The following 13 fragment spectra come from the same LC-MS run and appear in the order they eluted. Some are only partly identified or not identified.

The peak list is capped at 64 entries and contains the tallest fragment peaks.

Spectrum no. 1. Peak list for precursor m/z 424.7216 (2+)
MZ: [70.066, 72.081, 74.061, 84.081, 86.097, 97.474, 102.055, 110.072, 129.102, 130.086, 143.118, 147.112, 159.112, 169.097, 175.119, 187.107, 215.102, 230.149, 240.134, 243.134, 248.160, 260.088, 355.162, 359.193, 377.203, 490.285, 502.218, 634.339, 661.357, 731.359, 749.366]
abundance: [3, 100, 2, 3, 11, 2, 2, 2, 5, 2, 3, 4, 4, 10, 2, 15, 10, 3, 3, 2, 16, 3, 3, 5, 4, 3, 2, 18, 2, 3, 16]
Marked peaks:
* 147.112 = y(1) +K
* 248.160 = y(2) +T
* 377.203 = y(3) +E
* 490.285 = y(4) +L
* 634.339 = y(6) +GS
* 749.366 = y(7) +N(+0.98)
* 215.102 = b(2) +VN(+0.98)
* 129.102 = y(1)-H2O
* 130.086 = y(1)-NH3
* 230.149 = y(2)-H2O
* 359.193 = y(3)-H2O
* 731.359 = y(7)-H2O
* 187.107 = a(2)
* 243.134 = int LE
* 260.088 = int N(+0.98)GS
* 72.081 = imm V
* 74.061 = imm T
* 84.081 = imm K-NH3
* 86.097 = imm L/I
* 102.055 = imm E
Peptide: VN(+0.98)GSLETK
Confidence: high, 99%
Alternatives: nothing close

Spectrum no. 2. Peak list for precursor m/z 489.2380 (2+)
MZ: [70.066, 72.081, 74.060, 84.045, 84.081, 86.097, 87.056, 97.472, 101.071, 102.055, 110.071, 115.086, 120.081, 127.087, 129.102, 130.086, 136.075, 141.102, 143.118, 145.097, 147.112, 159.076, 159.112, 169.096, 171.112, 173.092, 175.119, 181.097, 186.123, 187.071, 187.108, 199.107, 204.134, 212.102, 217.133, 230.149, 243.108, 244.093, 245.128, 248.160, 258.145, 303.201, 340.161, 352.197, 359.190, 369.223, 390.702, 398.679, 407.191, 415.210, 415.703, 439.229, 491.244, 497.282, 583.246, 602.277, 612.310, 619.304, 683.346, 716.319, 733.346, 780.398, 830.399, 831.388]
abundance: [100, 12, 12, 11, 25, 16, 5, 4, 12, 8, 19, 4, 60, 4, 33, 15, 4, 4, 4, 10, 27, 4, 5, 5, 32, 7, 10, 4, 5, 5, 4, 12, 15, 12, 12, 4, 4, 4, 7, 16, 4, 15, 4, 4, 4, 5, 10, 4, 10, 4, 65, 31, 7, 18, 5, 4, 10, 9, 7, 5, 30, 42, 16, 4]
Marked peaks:
* 147.112 = y(1) +K
* 248.160 = y(2) +T
* 491.244 = y(4) +NQ(+0.98)
* 619.304 = y(5) +Q
* 733.346 = y(6) +N
* 830.399 = y(7) +P
* 415.703 = y(7)(2+)
* 245.128 = b(2) +FP
* 129.102 = y(1)-H2O
* 130.086 = y(1)-NH3
* 230.149 = y(2)-H2O
* 359.190 = y(3)-H2O
* 602.277 = y(5)-NH3
* 716.319 = y(6)-NH3
* 407.191 = y(7)-NH3(2+)
* 217.133 = a(2)
* 212.102 = int PN
* 243.108 = int NQ
* 244.093 = int NQ(+0.98)
* 340.161 = int PNQ
* 583.246 = int PNQNQ(+0.98)
* 70.066 = imm P
* 74.060 = imm T
* 84.045 = imm Q-NH3
* 84.081 = imm K-NH3
* 87.056 = imm N
* 101.071 = imm Q
* 120.081 = imm F
Peptide: FPNQNQ(+0.98)TK
Confidence: low, 60%
Alternatives: FPNQN(+0.98)QTK - low, 40%
Too few site-determining ions to place the modification firmly.

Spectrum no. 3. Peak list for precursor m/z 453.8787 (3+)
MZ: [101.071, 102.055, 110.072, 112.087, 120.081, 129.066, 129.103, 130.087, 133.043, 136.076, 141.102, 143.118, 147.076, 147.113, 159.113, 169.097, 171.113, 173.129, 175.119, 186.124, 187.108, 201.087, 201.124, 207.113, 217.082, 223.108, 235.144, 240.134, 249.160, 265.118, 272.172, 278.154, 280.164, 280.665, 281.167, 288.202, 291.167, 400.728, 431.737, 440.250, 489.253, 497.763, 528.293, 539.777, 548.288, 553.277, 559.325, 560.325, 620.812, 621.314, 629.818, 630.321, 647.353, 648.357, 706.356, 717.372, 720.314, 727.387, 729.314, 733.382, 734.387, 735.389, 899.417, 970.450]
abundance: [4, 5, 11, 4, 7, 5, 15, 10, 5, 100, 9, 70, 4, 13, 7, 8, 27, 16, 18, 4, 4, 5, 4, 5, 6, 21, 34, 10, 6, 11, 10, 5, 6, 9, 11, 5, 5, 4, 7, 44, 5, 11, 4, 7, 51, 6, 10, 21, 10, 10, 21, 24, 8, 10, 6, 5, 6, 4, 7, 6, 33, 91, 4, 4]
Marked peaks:
* 147.113 = y(1) +K
* 729.314 = y(6)
* 899.417 = y(8) +AV
* 970.450 = y(9) +A
* 129.103 = y(1)-H2O
* 130.087 = y(1)-NH3
* 265.118 = a(2)
* 102.055 = imm E
* 110.072 = imm H
* 136.076 = imm Y
Peptide: YEPAAVSEH(+57.02)GDK
Confidence: very low, 30%
Alternatives: nothing close

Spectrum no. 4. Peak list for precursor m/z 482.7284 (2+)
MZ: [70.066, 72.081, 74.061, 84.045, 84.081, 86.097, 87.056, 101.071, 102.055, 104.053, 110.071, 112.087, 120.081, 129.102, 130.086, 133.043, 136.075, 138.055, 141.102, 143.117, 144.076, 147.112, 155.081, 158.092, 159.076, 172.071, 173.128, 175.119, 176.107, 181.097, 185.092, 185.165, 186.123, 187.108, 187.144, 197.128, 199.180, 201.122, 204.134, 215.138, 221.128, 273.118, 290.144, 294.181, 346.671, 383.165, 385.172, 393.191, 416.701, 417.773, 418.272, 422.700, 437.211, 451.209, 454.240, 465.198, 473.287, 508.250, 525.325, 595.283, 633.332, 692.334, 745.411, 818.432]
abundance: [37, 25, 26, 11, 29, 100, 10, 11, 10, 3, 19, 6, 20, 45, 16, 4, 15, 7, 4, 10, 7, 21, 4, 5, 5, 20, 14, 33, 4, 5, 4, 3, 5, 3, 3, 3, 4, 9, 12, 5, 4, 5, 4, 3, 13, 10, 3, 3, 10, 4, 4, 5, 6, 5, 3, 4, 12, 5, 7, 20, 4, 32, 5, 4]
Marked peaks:
* 175.119 = y(1) +R
* 290.144 = y(2) +D
* 437.211 = y(3) +F
* 508.250 = y(4) +A
* 595.283 = y(5) +S
* 692.334 = y(6) +P
* 346.671 = y(6)(2+)
* 172.071 = b(2) +(+57.02)-GG
* 273.118 = b(3) +T
* 158.092 = y(1)-NH3
* 416.701 = y(8)-H2O(2+)
* 87.056 = a(1)
* 144.076 = a(2)
* 70.066 = imm P
* 74.061 = imm T
* 112.087 = imm R-NH3
* 120.081 = imm F
Peptide: (+57.02)-GGTPSAFDR
Confidence: medium, 65%
Alternatives: nothing close

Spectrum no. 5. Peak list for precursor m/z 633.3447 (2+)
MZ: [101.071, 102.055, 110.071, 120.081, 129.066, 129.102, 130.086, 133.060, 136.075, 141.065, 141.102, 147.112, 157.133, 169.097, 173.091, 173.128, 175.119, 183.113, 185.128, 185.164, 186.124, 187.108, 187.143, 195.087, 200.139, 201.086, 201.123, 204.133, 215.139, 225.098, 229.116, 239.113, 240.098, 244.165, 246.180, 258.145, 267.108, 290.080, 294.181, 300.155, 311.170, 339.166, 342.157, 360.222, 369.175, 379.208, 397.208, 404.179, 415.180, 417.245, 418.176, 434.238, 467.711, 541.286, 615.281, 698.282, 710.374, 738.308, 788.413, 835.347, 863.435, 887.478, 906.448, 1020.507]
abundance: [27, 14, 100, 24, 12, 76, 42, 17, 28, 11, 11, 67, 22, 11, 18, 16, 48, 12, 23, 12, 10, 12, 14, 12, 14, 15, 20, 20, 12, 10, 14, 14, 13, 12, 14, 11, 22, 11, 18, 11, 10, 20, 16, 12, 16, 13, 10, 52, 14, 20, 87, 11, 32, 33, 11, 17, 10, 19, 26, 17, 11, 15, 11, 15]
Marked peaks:
* 147.112 = y(1) +K
* 246.180 = y(2) +V
* 360.222 = y(4) +GG
* 788.413 = y(7) +IEE(+57.02)
* 887.478 = y(8) +V
* 541.286 = y(10)(2+) +GH
* 185.128 = b(2) +AI
* 379.208 = b(4) +GH
* 1020.507 = b(10)
* 129.102 = y(1)-H2O
* 130.086 = y(1)-NH3
* 157.133 = a(2)
* 102.055 = imm E
* 110.071 = imm H
Peptide: AIGHVIEE(+57.02)GGVK
Confidence: very low, 35%
Alternatives: AIGHVIE(+57.02)EGGVK - very low, 30%
Too few site-determining ions to place the modification firmly.

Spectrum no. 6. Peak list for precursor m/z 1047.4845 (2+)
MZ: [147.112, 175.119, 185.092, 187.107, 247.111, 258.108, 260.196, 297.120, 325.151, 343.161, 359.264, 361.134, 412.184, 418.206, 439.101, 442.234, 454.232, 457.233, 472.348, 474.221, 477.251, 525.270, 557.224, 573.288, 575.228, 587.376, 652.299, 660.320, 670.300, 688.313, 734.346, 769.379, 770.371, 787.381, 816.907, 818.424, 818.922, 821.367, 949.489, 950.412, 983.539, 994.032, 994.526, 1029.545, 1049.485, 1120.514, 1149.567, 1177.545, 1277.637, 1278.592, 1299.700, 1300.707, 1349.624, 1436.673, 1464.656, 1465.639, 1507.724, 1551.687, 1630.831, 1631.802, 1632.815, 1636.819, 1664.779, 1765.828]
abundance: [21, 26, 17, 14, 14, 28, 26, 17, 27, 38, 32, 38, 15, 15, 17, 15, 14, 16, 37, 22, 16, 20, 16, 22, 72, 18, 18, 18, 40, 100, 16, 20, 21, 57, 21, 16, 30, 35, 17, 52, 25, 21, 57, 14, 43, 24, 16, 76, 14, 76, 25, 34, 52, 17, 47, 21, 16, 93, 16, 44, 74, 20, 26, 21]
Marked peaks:
* 175.119 = y(1) +R
* 418.206 = y(4) +AGD
* 734.346 = y(7) +TSQ
* 821.367 = y(8) +S
* 950.412 = y(9) +E
* 1049.485 = y(10) +V
* 1120.514 = y(11) +A
* 1177.545 = y(12) +G
* 1278.592 = y(13) +T
* 1349.624 = y(14) +A
* 1464.656 = y(15) +N(+0.98)
* 1551.687 = y(16) +S
* 1664.779 = y(17) +L
* 1765.828 = y(18) +T
* 258.108 = b(3) +AEG
* 412.184 = b(5)-H2O
* 525.270 = b(6)-H2O
Peptide: AEGATLSN(+0.98)ATGAVESTSQAGDR
Confidence: high, 99%
Alternatives: nothing close

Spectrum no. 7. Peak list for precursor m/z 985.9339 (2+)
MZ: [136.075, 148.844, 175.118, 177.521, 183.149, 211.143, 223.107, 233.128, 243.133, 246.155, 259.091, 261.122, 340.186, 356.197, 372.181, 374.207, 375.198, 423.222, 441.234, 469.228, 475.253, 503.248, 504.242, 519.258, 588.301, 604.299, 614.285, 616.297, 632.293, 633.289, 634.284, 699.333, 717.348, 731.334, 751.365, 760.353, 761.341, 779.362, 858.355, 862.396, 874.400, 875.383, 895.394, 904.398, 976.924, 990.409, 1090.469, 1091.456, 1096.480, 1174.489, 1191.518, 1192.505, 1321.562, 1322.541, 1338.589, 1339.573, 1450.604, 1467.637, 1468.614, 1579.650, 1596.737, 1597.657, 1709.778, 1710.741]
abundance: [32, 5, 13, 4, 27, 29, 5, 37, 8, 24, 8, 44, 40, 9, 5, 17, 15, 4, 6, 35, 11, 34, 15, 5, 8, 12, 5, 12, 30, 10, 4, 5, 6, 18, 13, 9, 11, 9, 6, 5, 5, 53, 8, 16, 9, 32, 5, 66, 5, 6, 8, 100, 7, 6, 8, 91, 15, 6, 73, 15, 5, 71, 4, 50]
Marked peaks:
* 175.118 = y(1) +R
* 246.155 = y(2) +A
* 375.198 = y(3) +E
* 504.242 = y(4) +E
* 633.289 = y(5) +Q(+0.98)
* 761.341 = y(6) +Q
* 875.383 = y(7) +N
* 990.409 = y(8) +D
* 1091.456 = y(9) +T
* 1192.505 = y(10) +T
* 1339.573 = y(11) +F
* 1468.614 = y(12) +E
* 1597.657 = y(13) +E
* 1710.741 = y(14) +L
* 904.398 = y(15)(2+) +P
* 261.122 = b(2) +YP
* 374.207 = b(3) +L
* 503.248 = b(4) +E
* 632.293 = b(5) +E
* 779.362 = b(6) +F
* 1096.480 = b(9) +TTD
* 1338.589 = b(11) +NQ
* 1467.637 = b(12) +Q(+0.98)
* 858.355 = y(7)-NH3
* 1174.489 = y(10)-H2O
* 1322.541 = y(11)-NH3
* 895.394 = y(15)-H2O(2+)
* 356.197 = b(3)-H2O
* 614.285 = b(5)-H2O
* 862.396 = b(7)-H2O
* 1321.562 = b(11)-NH3
* 1450.604 = b(12)-NH3
* 1579.650 = b(13)-NH3
* 233.128 = a(2)
* 475.253 = a(4)
* 604.299 = a(5)
* 751.365 = a(6)
* 976.924 = prec-H2O(2+)
* 183.149 = int PL-CO
* 211.143 = int PL
* 243.133 = int LE
* 259.091 = int EE
* 340.186 = int PLE
* 469.228 = int PLEE
* 616.297 = int PLEEF
* 717.348 = int PLEEFT
* 136.075 = imm Y
Peptide: YPLEEFTTDNQQ(+0.98)EEAR
Confidence: fairly high, 95%
Alternatives: nothing close

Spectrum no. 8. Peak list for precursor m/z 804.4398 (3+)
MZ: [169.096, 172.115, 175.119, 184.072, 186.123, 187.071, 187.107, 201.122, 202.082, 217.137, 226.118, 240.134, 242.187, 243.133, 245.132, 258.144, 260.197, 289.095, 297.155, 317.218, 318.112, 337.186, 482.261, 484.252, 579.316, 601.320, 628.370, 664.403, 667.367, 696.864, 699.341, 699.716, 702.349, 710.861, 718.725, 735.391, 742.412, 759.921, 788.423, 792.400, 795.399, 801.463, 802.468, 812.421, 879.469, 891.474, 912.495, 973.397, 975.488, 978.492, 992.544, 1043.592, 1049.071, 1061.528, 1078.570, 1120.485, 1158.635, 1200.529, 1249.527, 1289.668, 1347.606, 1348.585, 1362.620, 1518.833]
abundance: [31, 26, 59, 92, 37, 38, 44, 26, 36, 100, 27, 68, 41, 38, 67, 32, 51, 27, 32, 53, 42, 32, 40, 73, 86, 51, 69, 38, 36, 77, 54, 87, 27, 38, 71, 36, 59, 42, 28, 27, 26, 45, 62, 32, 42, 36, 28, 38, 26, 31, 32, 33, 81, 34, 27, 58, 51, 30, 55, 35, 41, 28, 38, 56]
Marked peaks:
* 260.197 = y(2) +IK
* 317.218 = y(3) +G
* 628.370 = y(6) +PVD
* 742.412 = y(7) +N
* 879.469 = y(8) +H
* 992.544 = y(9) +I
* 1518.833 = y(14)
* 759.921 = y(14)(2+)
* 1049.071 = y(20)(2+)
* 699.716 = y(20)(3+)
* 202.082 = b(2) +(+57.02)-GS
* 242.187 = y(2)-H2O
* 184.072 = b(2)-H2O
* 297.155 = b(3)-H2O
* 240.134 = int PAA
* 337.186 = int PPAA
* 482.261 = int PAALE
* 579.316 = int PPAALE
Peptide: (+57.02)-GSLPPAALEPQTTVIHNPVDGIK
Confidence: low, 40%
Alternatives: nothing close

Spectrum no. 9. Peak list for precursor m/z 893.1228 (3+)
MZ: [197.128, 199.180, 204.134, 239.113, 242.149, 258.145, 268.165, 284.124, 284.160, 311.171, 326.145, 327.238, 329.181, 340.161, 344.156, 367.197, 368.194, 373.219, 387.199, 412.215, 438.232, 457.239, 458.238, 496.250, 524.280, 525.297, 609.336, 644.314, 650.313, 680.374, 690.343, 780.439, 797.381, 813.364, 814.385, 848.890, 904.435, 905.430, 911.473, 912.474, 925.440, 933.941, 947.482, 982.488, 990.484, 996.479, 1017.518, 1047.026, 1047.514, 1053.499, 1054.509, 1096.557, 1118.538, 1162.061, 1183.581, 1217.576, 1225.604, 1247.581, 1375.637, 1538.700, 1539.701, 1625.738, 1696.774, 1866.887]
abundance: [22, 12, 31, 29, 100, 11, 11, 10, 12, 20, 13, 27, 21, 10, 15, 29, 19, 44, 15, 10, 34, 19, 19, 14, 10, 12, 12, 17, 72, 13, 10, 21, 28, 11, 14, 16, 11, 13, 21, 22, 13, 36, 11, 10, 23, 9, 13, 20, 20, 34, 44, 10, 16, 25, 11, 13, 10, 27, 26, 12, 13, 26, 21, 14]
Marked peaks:
* 204.134 = y(2) +GK
* 367.197 = y(3) +Y
* 438.232 = y(4) +A
* 650.313 = y(6) +PD
* 797.381 = y(7) +F
* 925.440 = y(8) +Q
* 996.479 = y(9) +A
* 1053.499 = y(10) +G
* 1247.581 = y(11) +H(+57.02)
* 1375.637 = y(13) +GA
* 1538.700 = y(14) +Y
* 1625.738 = y(15) +S
* 813.364 = y(15)(2+)
* 1696.774 = y(16) +A
* 848.890 = y(16)(2+)
* 905.430 = y(17)(2+) +L
* 1866.887 = y(18) +G
* 933.941 = y(18)(2+)
* 990.484 = y(19)(2+) +L
* 1054.509 = y(21)(2+) +GA
* 1118.538 = y(23)(2+) +GA
* 1162.061 = y(24)(2+) +S
* 242.149 = b(3) +LGA
* 609.336 = b(8)-H2O
* 680.374 = b(9)-H2O
* 258.145 = int LSG
* 284.124 = int PDA
* 329.181 = int GALS
* 1539.701 = y(14) 13C
Peptide: LGALSGAGALGLASYGAH(+57.02)GAQFPDAYGK
Confidence: fairly high, 90%
Alternatives: nothing close

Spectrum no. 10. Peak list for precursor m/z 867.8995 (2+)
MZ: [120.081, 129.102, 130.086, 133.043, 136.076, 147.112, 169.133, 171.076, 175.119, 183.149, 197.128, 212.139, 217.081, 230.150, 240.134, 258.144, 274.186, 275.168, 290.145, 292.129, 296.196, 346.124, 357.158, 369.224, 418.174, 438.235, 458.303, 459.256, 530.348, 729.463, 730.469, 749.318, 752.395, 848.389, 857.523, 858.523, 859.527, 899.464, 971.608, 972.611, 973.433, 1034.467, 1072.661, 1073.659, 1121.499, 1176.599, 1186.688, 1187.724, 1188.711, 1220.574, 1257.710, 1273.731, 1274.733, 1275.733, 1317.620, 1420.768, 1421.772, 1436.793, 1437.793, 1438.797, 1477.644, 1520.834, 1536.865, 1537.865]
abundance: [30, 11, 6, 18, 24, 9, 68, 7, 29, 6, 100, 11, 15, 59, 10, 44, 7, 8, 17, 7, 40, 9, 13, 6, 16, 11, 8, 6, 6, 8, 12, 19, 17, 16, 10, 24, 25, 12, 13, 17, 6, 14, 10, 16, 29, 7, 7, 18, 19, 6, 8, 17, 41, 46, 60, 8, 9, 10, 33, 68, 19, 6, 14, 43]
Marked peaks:
* 175.119 = y(1) +R
* 290.145 = y(2) +D
* 749.318 = y(6)
* 848.389 = y(7) +V
* 1034.467 = y(8) +W
* 1121.499 = y(9) +S
* 1220.574 = y(10) +V
* 1317.620 = y(11) +P
* 1477.644 = y(12) +C(+57.02)
* 258.144 = b(2) +(+57.02)-SL
* 418.174 = b(3) +C(+57.02)
* 240.134 = b(2)-H2O
* 230.150 = a(2)
* 357.158 = int C(+57.02)PV
* 133.043 = imm C(cam)
Peptide: (+57.02)-SLC(+57.02)PVSWVSAWDDR
Confidence: medium, 70%
Alternatives: nothing close

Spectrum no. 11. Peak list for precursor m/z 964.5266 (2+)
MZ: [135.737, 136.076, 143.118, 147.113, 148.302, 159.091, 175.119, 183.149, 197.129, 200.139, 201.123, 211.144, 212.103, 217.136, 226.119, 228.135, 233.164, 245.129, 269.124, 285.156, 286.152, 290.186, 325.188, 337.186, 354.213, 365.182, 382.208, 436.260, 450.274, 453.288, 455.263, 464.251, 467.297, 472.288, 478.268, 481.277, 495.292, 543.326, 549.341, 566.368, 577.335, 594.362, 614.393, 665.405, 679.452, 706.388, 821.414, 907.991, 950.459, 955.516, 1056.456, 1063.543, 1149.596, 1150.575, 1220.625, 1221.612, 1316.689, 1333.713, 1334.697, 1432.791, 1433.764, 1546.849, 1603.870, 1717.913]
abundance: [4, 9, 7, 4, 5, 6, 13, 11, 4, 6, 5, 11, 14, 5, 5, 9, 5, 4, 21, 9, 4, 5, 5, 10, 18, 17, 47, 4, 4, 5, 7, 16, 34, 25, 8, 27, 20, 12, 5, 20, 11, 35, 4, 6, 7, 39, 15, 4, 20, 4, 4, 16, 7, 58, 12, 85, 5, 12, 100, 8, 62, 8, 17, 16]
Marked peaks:
* 175.119 = y(1) +R
* 472.288 = y(4) +PLS
* 543.326 = y(5) +A
* 706.388 = y(6) +Y
* 821.414 = y(7) +N(+0.98)
* 950.459 = y(8) +E
* 1063.543 = y(9) +L
* 1150.575 = y(10) +S
* 1221.612 = y(11) +A
* 1334.697 = y(12) +I
* 1433.764 = y(13) +V
* 1546.849 = y(14) +L
* 1603.870 = y(15) +G
* 1717.913 = y(16) +N
* 907.991 = y(17)(2+) +P
* 211.144 = b(2) +LP
* 325.188 = b(3) +N
* 382.208 = b(4) +G
* 495.292 = b(5) +L
* 594.362 = b(6) +V
* 455.263 = y(4)-NH3
* 1316.689 = y(12)-H2O
* 365.182 = b(4)-NH3
* 478.268 = b(5)-NH3
* 577.335 = b(6)-NH3
* 183.149 = a(2)
* 354.213 = a(4)
* 467.297 = a(5)
* 566.368 = a(6)
* 955.516 = prec-H2O(2+)
* 201.123 = int SL
* 212.103 = int PN
* 269.124 = int PNG
* 285.156 = int NGL
* 481.277 = int PNGLV
* 136.076 = imm Y
Peptide: LPNGLVIASLEN(+0.98)YAPLSR
Confidence: high, 99%
Alternatives: nothing close

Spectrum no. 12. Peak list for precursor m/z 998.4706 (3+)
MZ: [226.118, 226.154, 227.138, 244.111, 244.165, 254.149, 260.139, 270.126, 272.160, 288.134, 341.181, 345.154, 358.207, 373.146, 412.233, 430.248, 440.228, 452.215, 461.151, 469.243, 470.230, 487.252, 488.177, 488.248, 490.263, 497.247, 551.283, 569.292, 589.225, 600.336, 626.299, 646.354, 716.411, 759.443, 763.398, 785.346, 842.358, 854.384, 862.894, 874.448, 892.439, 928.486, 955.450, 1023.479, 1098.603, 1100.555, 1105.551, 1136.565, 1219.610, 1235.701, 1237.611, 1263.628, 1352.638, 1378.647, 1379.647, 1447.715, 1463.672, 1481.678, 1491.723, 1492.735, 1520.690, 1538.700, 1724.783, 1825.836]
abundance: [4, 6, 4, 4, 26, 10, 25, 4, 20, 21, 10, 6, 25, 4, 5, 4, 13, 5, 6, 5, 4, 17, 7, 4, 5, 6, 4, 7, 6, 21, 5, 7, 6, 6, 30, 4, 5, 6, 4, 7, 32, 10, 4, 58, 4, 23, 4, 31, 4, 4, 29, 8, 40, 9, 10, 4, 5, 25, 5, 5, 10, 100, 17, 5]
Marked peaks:
* 490.263 = y(4)
* 646.354 = y(6) +GV
* 759.443 = y(7) +I
* 874.448 = y(8) +D
* 1100.555 = y(10) +PE
* 1263.628 = y(11) +Y
* 1378.647 = y(12) +D
* 1491.723 = y(13) +I
* 461.151 = b(4)
* 1379.647 = y(12) 13C
* 1492.735 = y(13) 13C
Peptide: DSEEISSTYFPGSVIDYPEDIGVSLDR with an M+3 precursor
Confidence: fairly high, 90%
Alternatives: nothing close

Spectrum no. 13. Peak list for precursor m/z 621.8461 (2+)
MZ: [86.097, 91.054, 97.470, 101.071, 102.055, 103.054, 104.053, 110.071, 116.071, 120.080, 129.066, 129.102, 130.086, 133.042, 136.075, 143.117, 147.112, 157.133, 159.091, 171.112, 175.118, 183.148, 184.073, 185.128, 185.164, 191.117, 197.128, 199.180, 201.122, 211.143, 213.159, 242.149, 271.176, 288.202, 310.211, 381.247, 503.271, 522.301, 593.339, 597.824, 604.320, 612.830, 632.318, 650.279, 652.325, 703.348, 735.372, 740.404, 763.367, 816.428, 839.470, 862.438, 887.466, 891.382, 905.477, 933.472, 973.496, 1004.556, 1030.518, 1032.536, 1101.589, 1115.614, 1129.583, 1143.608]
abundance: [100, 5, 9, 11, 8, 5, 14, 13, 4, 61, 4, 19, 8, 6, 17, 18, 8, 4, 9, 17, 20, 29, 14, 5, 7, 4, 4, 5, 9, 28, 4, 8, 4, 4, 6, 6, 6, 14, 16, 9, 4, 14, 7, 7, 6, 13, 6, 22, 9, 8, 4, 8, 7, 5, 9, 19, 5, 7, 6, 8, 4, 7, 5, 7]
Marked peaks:
* 175.118 = y(1) +R
* 503.271 = y(4) +AWA
* 632.318 = y(5) +Q(+0.98)
* 740.404 = b(6)
* 101.071 = a(1)
* 612.830 = prec-H2O(2+)
* 159.091 = imm W
Peptide: QRAVRQ(+0.98)AWAR
Confidence: low, 40%
Alternatives: nothing close

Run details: The sample was prepared from Mus musculus. Sample details: genotype: wild type. Protein cleavage by trypsin. The fragmentation method was HCD, and the measurements were made on Q Exactive Plus.